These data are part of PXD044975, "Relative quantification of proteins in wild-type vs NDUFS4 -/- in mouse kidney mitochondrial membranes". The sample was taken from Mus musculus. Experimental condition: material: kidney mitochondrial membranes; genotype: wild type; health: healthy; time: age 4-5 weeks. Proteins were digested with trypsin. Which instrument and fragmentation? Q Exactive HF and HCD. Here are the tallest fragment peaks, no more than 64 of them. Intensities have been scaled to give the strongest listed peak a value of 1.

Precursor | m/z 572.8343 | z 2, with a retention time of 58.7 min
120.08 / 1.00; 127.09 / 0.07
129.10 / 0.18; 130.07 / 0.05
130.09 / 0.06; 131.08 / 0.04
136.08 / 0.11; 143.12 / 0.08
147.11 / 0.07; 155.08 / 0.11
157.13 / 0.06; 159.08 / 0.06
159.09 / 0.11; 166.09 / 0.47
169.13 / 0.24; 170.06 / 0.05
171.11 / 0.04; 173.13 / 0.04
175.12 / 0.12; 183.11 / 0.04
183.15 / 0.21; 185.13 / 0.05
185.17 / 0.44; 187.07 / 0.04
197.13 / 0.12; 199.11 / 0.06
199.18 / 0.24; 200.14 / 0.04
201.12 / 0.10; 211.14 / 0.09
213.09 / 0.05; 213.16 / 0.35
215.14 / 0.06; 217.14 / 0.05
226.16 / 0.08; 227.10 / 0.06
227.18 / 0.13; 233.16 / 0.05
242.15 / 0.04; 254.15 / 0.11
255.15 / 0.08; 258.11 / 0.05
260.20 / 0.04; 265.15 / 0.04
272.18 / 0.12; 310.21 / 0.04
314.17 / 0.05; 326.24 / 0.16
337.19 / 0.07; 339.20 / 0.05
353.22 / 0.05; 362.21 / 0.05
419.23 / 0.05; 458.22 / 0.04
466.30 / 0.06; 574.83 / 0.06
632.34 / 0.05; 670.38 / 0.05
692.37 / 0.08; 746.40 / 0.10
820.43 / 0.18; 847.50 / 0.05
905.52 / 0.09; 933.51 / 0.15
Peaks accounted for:
y1: 166.09
y2: 265.15
y3: 362.21
y4: 419.23
b2: 213.16
b3: 326.24
a2: 185.17
int(GPV): 254.15
int(AEG): 258.11
imm F: 120.08
Candidates:
  VIIISAEGPVF (99%)
Elemental formula: C55H89N11O15
Calculated monoisotopic mass: 1143.6540 Da
Precursor error: +0.1 ppm
Share of listed intensity explained: 38%
Backbone bonds with an ion: 6 of 10
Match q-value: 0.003
Source protein: Enoyl-CoA hydratase domain-containing protein 3, mitochondrial (Echdc3, Q9D7J9)
Protein positions: 93-103
Organism: Mus musculus
Precursor neutral mass: 1143.654 Da
Order not shown by the fragments: V1-I2, I4-E7